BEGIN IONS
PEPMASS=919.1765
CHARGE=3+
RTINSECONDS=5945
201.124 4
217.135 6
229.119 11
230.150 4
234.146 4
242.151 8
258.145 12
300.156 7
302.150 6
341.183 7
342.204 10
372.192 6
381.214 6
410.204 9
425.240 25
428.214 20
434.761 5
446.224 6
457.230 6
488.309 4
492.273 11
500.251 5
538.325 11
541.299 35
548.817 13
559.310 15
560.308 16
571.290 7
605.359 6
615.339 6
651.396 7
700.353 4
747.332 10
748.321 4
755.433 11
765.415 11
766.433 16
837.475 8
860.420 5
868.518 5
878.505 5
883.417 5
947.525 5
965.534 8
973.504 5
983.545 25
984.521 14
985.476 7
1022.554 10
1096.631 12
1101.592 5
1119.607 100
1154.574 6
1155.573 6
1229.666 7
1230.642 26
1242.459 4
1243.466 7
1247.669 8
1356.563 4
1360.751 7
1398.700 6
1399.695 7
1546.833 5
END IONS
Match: [Carbamidomethyl]-ISTSLPVLDLIDAIQPGSINYDLLK
Assignment confidence: medium
Peak assignments: y10 = 1119.607, b5-H2O = 541.299, y11-NH3 = 1230.642, b9 = 983.545, int PVLD = 425.240, b4-H2O = 428.214, y10^2 = 560.308, b5 = 559.310, b10 = 1096.631, b2 = 258.145, y6 = 765.415, int PVLDL = 538.325, b7 = 755.433, int LD = 229.119, y9 = 1022.554, int LDL = 342.204, y11 = 1247.669, y8 = 965.534, int IQ = 242.151, b3-H2O = 341.183, y12 = 1360.751, y11-H2O = 1229.666, int IDA = 300.156, b4 = 446.224, int DLID = 457.230, b8 = 868.518, y10-H2O = 1101.592, y7 = 878.505, y8-H2O = 947.525, y4 = 488.309, a2 = 230.150, int SL = 201.124

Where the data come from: Source species: Homo sapiens. Recorded for this sample: time: 7 h; method: label-free. The protease here was trypsin. Precursor fragmentation: HCD.